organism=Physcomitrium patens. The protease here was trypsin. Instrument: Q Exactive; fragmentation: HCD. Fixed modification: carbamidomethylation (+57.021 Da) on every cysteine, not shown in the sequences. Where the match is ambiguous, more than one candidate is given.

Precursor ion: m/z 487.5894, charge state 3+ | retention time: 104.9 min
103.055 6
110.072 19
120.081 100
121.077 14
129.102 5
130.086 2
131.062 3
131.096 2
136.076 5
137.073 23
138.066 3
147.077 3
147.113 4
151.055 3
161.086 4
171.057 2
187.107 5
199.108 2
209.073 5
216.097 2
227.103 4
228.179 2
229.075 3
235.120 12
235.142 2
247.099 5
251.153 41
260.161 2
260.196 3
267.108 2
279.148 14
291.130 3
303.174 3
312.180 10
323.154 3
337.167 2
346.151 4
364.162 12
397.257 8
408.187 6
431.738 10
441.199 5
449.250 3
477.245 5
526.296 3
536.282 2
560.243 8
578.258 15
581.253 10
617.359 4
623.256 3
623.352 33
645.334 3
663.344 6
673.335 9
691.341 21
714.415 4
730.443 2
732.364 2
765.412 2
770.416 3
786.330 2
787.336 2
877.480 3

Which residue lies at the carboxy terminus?
Lysine, i.e. K.

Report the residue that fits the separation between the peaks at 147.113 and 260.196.
Delta = 113.083; match: leucine or isoleucine (L/I) (residue mass 113.084).

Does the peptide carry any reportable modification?
None.

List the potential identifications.
HPEVDLFPEHLK (prob. 0.99)

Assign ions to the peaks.
110.072 immonium H | 120.081 immonium F | 129.102 y1-H2O | 130.086 y1-NH3 | 147.113 y1 | 199.108 PE-CO internal | 227.103 PE internal | 235.120 b2 | 260.196 y2 | 267.108 EH internal | 303.174 y5-H2O²⁺ | 312.180 y5²⁺ | 337.167 b6-H2O²⁺ | 346.151 b3-H2O | 364.162 b3 | 397.257 y3 | 441.199 PEVD internal | 477.245 PEHL internal | 526.296 y4 | 560.243 b5-H2O | 578.258 b5 | 623.352 y5 | 663.344 a6 | 673.335 b6-H2O | 691.341 b6 | 770.416 y6

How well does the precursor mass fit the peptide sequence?
theoretical_mz=487.5893; error=+0.3 ppm.

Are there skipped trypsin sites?
It has none.